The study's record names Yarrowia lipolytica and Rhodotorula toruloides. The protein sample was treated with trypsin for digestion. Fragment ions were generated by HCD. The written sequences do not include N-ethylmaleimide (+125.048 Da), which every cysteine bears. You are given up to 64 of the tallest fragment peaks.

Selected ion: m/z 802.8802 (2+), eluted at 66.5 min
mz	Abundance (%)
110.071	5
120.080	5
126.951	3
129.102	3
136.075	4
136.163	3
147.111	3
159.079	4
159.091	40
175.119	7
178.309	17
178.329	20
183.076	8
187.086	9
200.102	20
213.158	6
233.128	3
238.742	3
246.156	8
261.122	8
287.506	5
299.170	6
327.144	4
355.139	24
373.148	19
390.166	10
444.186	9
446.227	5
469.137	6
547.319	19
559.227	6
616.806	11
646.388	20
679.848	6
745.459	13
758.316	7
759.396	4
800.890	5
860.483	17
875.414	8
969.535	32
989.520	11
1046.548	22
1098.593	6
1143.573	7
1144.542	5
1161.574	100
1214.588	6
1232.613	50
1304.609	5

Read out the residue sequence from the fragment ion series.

Precursor m/z 802.8802, charge 2+, neutral mass 1603.746 Da.

y series from the C-terminal end, starting value H2O + H+ (19.018):
y1 175.119: +156.101 = R
y2 246.156: +71.037 = A
y? 547.319: +301.163 = a stretch of undetermined residues
y? 646.388: +99.069 = V
y? 745.459: +99.071 = V
y? 860.483: +115.024 = D
y? 989.520: +129.037 = E
y? 1046.548: +57.028 = G
y? 1161.574: +115.026 = D
y? 1232.613: +71.039 = A
Final y -> MH+: 372.14 = maybe W + W

Reading from the N-terminal end, the b series starts at a proton (1.007):
b? 373.148: +372.141 = maybe W + W
b? 444.186: +71.038 = A

Partial sequence: [372.141 Da]ADGEDVV[301.163 Da]AR.

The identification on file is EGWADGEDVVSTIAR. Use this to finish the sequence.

372.141 = EGW (calculated 372.143)
301.163 = STI (calculated 301.164)
The whole peptide comes to 1603.748 Da, against 1603.746 measured.

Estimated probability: 99%
Assignments: 159.079 -> a2, 159.091 -> immonium W, 175.119 -> y1, 246.156 -> y2, 355.139 -> b3-H2O, 373.148 -> b3, 444.186 -> b4, 547.319 -> y5, 616.806 -> y12(2+), 646.388 -> y6, 745.459 -> y7, 860.483 -> y8, 989.520 -> y9, 1046.548 -> y10, 1143.573 -> y11-H2O, 1144.542 -> y11-NH3, 1161.574 -> y11, 1232.613 -> y12